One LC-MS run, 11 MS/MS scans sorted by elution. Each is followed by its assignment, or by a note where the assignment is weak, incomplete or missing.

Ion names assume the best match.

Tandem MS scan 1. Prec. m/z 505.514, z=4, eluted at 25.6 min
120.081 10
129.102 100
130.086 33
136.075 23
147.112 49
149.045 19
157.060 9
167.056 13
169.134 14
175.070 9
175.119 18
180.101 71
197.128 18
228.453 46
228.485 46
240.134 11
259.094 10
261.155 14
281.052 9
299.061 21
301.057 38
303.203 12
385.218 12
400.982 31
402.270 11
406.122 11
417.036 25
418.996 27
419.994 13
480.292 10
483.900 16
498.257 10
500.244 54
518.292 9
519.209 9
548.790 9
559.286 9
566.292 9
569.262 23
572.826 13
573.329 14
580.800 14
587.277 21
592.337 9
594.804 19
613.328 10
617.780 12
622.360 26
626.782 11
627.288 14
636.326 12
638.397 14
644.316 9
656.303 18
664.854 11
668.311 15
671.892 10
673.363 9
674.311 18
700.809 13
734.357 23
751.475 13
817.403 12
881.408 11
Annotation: 147.112 [y1 +K], 303.203 [y3 +GV], 402.270 [y4 +V], 638.397 [y6 +HV], 751.475 [y7 +I], 480.292 [y9(2+) +AH], 572.826 [y11(2+) +GQ], 673.363 [y13(2+) +SN], 385.218 [b3 +RVE], 500.244 [b4 +D], 587.277 [b5 +S], 674.311 [b6 +S], 129.102 [y1-18], 130.086 [y1-17], 664.854 [y13-17(2+)], 569.262 [b5-18], 656.303 [b6-18], 559.286 [a5], 573.329 [y11(2+) iso1]
Assignment: RVEDSSSNGQAHIHVVGVK
Chance of being right: 99%
Calculated monoisotopic mass: 2018.0293 Da
Order not fixed by the main ion series: R1-E3, S7-N8, G9-Q10, A11-H12, H14-V15, G17-V18

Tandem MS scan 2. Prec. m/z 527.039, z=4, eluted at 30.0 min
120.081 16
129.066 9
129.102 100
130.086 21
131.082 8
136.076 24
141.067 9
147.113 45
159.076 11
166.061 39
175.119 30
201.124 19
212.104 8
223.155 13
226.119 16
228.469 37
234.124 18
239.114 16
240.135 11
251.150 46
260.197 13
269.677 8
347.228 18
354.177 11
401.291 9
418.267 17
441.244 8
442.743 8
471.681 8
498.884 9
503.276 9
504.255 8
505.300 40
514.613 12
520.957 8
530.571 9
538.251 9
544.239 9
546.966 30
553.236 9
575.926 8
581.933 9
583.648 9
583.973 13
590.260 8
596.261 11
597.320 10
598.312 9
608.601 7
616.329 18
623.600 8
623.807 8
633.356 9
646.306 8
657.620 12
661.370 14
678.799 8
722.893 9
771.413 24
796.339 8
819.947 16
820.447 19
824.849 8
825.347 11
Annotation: 175.119 [y1 +R], 401.291 [y3 +LL], 269.677 [y4(2+) +H], 722.893 [y12(2+)], 771.413 [y13(2+) +P], 514.613 [y13(3+)], 819.947 [y14(2+) +P], 546.966 [y14(3+)], 661.370 [b6], 820.447 [y14(2+) iso1]
Assignment: LPQQPPSEQRPHTAHLLR
Chance of being right: 90%
Calculated monoisotopic mass: 2104.1290 Da
Order not fixed by the main ion series: L1-Q4, S7-A14

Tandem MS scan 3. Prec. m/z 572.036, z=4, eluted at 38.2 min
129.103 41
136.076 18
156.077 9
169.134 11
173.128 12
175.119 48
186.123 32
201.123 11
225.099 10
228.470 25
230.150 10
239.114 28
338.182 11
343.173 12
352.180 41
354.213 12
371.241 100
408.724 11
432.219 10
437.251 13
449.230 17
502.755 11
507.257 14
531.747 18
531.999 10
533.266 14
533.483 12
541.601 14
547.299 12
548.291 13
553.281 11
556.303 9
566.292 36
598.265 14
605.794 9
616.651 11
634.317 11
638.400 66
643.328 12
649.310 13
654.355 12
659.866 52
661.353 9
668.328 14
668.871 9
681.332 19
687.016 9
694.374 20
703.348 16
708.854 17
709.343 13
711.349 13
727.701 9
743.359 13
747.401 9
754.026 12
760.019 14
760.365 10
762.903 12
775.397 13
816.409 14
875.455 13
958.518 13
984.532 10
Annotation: 175.119 [y1 +R], 432.219 [y4 +DAA], 533.266 [y5 +T], 634.317 [y6 +T], 747.401 [y7 +L], 875.455 [y8 +Q], 230.150 [b2 +TK], 668.328 [b6]
Assignment: TKPDPEVEEQEKQLTTDAAR
Chance of being right: 90%
Calculated monoisotopic mass: 2284.1183 Da
Order not fixed by the main ion series: T1-K2, P3-E6, V7-K12, D17-A19

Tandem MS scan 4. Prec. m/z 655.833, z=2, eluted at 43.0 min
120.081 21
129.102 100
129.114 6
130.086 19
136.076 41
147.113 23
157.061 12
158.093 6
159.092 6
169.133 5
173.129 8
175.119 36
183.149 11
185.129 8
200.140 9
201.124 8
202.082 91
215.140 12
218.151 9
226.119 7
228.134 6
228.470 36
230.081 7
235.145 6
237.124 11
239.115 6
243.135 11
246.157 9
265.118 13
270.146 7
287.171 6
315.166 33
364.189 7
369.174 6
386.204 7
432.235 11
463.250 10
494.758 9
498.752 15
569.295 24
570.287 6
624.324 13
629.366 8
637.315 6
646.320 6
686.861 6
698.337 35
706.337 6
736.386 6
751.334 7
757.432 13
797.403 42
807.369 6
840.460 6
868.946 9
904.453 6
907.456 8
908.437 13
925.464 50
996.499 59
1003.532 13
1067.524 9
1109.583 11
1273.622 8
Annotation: 175.119 [y1 +R], 246.157 [y2 +A], 432.235 [y3 +W], 569.295 [y4 +H], 698.337 [y5 +E], 797.403 [y6 +V], 925.464 [y7 +Q], 996.499 [y8 +A], 498.752 [y8(2+)], 1109.583 [y9 +L], 202.082 [b2 +SN], 315.166 [b3 +L], 386.204 [b4 +A], 158.093 [y1-17], 907.456 [y7-18], 908.437 [y7-17], 369.174 [b4-17], 287.171 [a3], 185.129 [int(LA)], 200.140 [int(NL-28)], 228.134 [int(NL)], 129.114 [immonium R], 159.092 [immonium W]
Assignment: SNLAQVEHWAR
Chance of being right: 99%
Calculated monoisotopic mass: 1309.6527 Da
Order not fixed by the main ion series: S1-N2

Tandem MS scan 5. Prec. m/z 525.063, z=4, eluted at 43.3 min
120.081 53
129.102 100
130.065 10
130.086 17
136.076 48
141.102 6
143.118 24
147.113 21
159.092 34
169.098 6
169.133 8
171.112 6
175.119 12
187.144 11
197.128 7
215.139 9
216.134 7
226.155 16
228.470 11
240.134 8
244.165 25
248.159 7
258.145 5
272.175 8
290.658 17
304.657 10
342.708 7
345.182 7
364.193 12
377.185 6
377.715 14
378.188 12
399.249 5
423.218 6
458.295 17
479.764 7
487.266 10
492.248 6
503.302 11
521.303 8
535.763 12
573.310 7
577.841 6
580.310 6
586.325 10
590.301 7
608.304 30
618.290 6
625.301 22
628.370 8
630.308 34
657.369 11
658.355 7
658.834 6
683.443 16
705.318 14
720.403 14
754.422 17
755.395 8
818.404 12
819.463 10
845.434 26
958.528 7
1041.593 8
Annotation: 147.113 [y1 +K], 248.159 [y2 +T], 458.295 [y4 +PL], 683.443 [y6 +PK], 1041.593 [y9 +TEQ], 521.303 [y9(2+)], 577.841 [y10(2+) +L], 628.370 [y11(2+) +T], 129.102 [y1-18], 130.086 [y1-17], 120.081 [immonium F]
Assignment: KFEKPVLTLTEQPKPLTK
Chance of being right: 90%
Calculated monoisotopic mass: 2096.2245 Da
Order not fixed by the main ion series: K1-L7, T10-Q12, P13-K14, P15-L16

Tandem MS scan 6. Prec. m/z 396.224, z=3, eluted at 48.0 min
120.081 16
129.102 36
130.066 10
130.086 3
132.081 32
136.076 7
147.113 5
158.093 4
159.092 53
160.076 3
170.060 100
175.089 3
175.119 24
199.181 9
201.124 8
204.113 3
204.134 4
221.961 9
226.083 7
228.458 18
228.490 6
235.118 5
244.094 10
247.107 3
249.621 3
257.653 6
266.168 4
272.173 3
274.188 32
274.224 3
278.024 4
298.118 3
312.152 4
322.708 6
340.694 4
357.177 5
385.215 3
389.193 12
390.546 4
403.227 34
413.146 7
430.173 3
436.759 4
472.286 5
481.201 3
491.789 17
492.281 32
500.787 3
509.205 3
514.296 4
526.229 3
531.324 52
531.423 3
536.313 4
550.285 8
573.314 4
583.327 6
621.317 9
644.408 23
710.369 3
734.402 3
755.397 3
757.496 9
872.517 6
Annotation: 175.119 [y1 +R], 274.188 [y2 +V], 403.227 [y3 +E], 531.324 [y4 +K], 266.168 [y4(2+)], 644.408 [y5 +I], 322.708 [y5(2+)], 757.496 [y6 +I], 872.517 [y7 +D], 436.759 [y7(2+)], 500.787 [y8(2+) +Q], 430.173 [b3 +WQD], 158.093 [y1-17], 385.215 [y3-18], 514.296 [y4-17], 257.653 [y4-17(2+)], 491.789 [y8-18(2+)], 492.281 [y8-17(2+)], 298.118 [b2-17], 413.146 [b3-17], 526.229 [b4-17], 390.546 [precursor-17(3+)], 244.094 [int(QD)], 357.177 [int(QDI)], 159.092 [immonium W]
Assignment: WQDIIKEVR
Chance of being right: 99%
Calculated monoisotopic mass: 1185.6506 Da
Order not fixed by the main ion series: none

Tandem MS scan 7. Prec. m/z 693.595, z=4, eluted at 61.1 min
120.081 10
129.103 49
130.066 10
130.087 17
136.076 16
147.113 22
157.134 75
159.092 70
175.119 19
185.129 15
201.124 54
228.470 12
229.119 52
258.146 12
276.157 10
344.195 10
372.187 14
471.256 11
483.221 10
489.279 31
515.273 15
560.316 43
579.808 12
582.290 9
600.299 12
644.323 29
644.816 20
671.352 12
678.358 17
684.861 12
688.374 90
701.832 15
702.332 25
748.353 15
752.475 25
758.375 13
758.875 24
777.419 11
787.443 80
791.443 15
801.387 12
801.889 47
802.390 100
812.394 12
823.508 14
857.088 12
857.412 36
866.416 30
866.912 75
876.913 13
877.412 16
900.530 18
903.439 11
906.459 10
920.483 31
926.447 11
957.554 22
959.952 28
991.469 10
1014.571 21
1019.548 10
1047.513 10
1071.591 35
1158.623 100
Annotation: 147.113 [y1 +K], 276.157 [y2 +E], 777.419 [y6], 906.459 [y7 +E], 748.353 [y12(2+)], 812.394 [y13(2+) +Q], 876.913 [y14(2+) +E], 926.447 [y15(2+) +V], 1047.513 [y17(2+) +LE], 185.129 [b2 +AI], 678.358 [b6], 791.443 [b7 +L], 920.483 [b8 +E], 1019.548 [b9 +V], 129.103 [y1-18], 130.087 [y1-17], 258.146 [y2-18], 130.066 [y2-17(2+)], 157.134 [a2], 877.412 [y14(2+) iso1]
Assignment: AIQDHLLEVEQSKDQMEKEMLEK
Chance of being right: 99%
Calculated monoisotopic mass: 2770.3517 Da
Order not fixed by the main ion series: A1-I2, Q3-L6, S12-M16, K18-L21

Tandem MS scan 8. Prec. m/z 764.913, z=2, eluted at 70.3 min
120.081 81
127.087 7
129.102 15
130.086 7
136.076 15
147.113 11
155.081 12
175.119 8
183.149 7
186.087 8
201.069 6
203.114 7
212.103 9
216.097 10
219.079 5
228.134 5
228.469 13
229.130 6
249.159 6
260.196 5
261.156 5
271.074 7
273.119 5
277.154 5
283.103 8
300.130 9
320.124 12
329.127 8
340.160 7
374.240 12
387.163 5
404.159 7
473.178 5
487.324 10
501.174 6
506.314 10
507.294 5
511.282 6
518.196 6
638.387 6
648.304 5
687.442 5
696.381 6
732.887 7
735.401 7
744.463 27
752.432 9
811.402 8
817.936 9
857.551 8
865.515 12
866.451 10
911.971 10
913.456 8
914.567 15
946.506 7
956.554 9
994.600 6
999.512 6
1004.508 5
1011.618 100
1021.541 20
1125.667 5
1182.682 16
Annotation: 147.113 [y1 +K], 260.196 [y2 +I], 374.240 [y3 +N], 487.324 [y4 +L], 687.442 [y6 +SL], 744.463 [y7 +G], 857.551 [y8 +L], 914.567 [y9 +G], 1011.618 [y10 +P], 506.314 [y10(2+)], 1125.667 [y11 +N], 1182.682 [y12 +G], 219.079 [b2 +MS], 404.159 [b4 +QG], 129.102 [y1-18], 130.086 [y1-17], 994.600 [y10-17], 201.069 [b2-18], 329.127 [b3-18], 501.174 [b5-17], 228.134 [int(GLG)], 273.119 [int(SQG)], 300.130 [int(QGN)], 387.163 [int(SQGN)]
Assignment: MSQGNPGLGSLLNIK
Chance of being right: 99%
Calculated monoisotopic mass: 1527.8079 Da
Order not fixed by the main ion series: M1-S2, S10-L11
Likely co-fragmented peptide: GDFFPPERPQQLPHGLGGIGMGLGPGGQPIDANHLNK/5 at m/z 764.59, with 261.156 [y2], 320.124 [b3], 696.381 [y6], 811.402 [y7], 1021.541 [y9]

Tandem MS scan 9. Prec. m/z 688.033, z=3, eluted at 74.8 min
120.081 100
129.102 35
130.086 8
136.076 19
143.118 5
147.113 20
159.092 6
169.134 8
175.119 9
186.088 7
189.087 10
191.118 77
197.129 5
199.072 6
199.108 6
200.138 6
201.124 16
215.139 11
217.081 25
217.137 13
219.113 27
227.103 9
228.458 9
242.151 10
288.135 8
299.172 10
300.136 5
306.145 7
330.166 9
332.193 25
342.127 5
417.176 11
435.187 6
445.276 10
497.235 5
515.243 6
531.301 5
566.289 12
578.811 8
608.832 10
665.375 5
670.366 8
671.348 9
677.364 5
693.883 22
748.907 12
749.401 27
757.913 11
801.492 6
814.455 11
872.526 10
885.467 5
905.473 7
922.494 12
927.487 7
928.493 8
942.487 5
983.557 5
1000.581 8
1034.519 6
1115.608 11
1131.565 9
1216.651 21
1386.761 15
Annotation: 147.113 [y1 +K], 332.193 [y3 +GQ], 445.276 [y4 +I], 801.492 [y7 +DKL], 872.526 [y8 +A], 1000.581 [y9 +Q], 1115.608 [y10 +D], 1216.651 [y11 +T], 608.832 [y11(2+)], 665.375 [y12(2+) +L], 1386.761 [y13 +G], 693.883 [y13(2+)], 757.913 [y14(2+) +Q], 814.455 [y15(2+) +I], 922.494 [y17(2+) +SE], 219.113 [b2 +AF], 306.145 [b3 +S], 435.187 [b4 +E], 129.102 [y1-18], 130.086 [y1-17], 983.557 [y9-17], 748.907 [y14-18(2+)], 749.401 [y14-17(2+)], 288.135 [b3-18], 417.176 [b4-18], 191.118 [a2], 186.088 [int(QG)], 189.087 [int(SE-28)], 197.129 [int(LT-18)], 199.072 [int(SE-18)], 215.139 [int(LT)], 217.081 [int(SE)], 242.151 [int(IQ)], 299.172 [int(IQG)], 330.166 [int(SEI)], 120.081 [immonium F]
Assignment: AFSEIQGLTDQADKLIGQK
Chance of being right: 99%
Calculated monoisotopic mass: 2061.0742 Da
Order not fixed by the main ion series: A1-F2, D13-L15, G17-Q18

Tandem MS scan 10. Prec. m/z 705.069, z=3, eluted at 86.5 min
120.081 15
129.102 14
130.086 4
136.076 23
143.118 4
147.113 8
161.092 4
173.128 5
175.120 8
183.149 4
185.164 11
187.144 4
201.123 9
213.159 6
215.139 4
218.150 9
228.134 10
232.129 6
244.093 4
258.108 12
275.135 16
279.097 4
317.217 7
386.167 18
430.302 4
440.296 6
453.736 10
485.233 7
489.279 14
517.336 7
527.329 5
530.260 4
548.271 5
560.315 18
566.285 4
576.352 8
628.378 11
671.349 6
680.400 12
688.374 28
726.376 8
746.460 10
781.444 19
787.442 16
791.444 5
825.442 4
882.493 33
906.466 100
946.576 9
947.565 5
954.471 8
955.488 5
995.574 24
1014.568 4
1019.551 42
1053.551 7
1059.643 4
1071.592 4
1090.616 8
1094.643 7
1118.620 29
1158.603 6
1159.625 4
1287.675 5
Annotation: 147.113 [y1 +K], 218.150 [y2 +A], 317.217 [y3 +V], 430.302 [y4 +L], 517.336 [y5 +S], 680.400 [y6 +Y], 781.444 [y7 +T], 882.493 [y8 +T], 995.574 [y9 +I], 1094.643 [y10 +V], 440.296 [b4], 527.329 [b5 +S], 628.378 [b6 +T], 791.444 [b7 +Y], 906.466 [b8 +D], 453.736 [b8(2+)], 1019.551 [b9 +I], 1118.620 [b10 +V], 129.102 [y1-18], 130.086 [y1-17], 201.123 [y2-17], 185.164 [int(VL-28)], 187.144 [int(IT-28)], 213.159 [int(VL)], 215.139 [int(IT)], 279.097 [int(YD)], 136.076 [immonium Y]
Assignment: ARVLSTYDIVITTYSLVAK
Chance of being right: 99%
Calculated monoisotopic mass: 2112.1831 Da
Order not fixed by the main ion series: A1-L4

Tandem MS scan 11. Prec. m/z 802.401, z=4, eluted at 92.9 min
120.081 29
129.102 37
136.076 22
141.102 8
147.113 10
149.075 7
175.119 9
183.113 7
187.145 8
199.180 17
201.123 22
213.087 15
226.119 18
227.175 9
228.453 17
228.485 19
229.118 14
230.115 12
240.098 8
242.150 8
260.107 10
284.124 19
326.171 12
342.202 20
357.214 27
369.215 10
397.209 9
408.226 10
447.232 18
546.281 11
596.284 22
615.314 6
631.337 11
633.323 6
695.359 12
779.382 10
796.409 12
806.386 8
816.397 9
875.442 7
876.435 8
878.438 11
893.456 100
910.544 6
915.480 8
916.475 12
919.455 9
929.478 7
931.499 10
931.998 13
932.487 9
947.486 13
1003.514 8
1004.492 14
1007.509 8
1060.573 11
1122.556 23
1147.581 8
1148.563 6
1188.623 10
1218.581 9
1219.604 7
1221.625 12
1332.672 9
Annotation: 175.119 [y1 +R], 546.281 [y4 +HAY], 919.455 [y7 +MEI], 1218.581 [y10 +ALD], 260.107 [b2 +MQ], 136.076 [immonium Y]
Assignment: MQQQLDEYQELLDIKLALDMEIHAYR
Chance of being right: 60%

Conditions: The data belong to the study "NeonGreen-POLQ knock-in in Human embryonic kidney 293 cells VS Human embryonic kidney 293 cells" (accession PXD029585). Sample source (organism): Homo sapiens. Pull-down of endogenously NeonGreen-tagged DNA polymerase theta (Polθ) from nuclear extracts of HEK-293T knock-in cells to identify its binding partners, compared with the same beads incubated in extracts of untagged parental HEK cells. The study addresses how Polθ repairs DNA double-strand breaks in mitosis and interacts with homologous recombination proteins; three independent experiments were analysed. Enzymatic digestion was performed using trypsin. The instrument was Orbitrap Exploris 480, and the fragmentation method was HCD.